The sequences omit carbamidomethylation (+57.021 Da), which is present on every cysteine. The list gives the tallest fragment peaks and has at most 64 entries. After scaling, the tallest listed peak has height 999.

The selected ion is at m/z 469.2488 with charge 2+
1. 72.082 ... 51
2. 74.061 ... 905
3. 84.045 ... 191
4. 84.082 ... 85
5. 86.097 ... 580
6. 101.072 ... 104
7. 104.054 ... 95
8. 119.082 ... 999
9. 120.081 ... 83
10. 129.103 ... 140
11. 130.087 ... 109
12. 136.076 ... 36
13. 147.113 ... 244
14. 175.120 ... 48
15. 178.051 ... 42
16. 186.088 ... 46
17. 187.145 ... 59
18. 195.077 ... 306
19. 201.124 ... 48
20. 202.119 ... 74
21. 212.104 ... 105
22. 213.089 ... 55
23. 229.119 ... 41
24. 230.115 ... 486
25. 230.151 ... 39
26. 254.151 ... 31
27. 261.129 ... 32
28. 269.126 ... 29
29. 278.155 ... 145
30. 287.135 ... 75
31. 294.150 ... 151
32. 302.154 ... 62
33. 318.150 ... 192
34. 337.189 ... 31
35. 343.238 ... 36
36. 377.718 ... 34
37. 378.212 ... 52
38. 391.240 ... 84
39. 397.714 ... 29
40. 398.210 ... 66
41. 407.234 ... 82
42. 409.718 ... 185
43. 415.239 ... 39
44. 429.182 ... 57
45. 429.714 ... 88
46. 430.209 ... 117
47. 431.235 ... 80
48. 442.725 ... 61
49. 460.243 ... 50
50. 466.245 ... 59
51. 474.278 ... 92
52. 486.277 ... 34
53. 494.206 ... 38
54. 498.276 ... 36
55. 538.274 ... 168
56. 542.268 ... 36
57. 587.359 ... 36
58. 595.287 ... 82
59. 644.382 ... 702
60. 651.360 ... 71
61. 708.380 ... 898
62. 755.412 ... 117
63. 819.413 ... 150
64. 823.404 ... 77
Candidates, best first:
- TQGLM[+15.9949]IMK 0.75
- TQGLMIM[+15.9949]K 0.25
These differ only in where the modification sits.
Protein: Receptor-interacting serine/threonine-protein kinase 1 (RIPK1, Q13546)
Location: 38-45
Neutral mass: 936.483 Da
Interpreted peaks, taking the likeliest candidate: 74.06 a1; 84.05 immonium Q-17; 84.08 immonium K-17; 86.10 immonium L/I; 101.07 immonium Q; 104.05 immonium M; 129.10 y1-18; 130.09 y1-17; 147.11 y1; 186.09 internal QG; 202.12 a2; 212.10 b2-18; 213.09 b2-17; 230.12 b2; 261.13 y2-17; 269.13 b3-18; 278.16 y2; 287.14 b3; 318.15 internal GLM[+15.9949]; 391.24 y3; 431.24 internal GLM[+15.9949]I; 460.24 prec-18^2; 474.28 y4-64; 538.27 y4; 587.36 y5-64; 644.38 y6-64; 651.36 y5; 708.38 y6; 819.41 y7-17

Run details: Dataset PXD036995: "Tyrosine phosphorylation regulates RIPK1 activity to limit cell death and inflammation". Species of origin: Homo sapiens. The study asks how tyrosine phosphorylation of RIPK1 regulates TNF-induced cell death and inflammation. For the proteomics part, Flag-tagged human RIPK1 was overexpressed in HEK293T cells and immunoprecipitated to identify associated proteins, including candidate kinases, by LC-MS/MS of excised gel bands. enzyme=trypsin. Fragmentation: HCD; instrument: Orbitrap Fusion.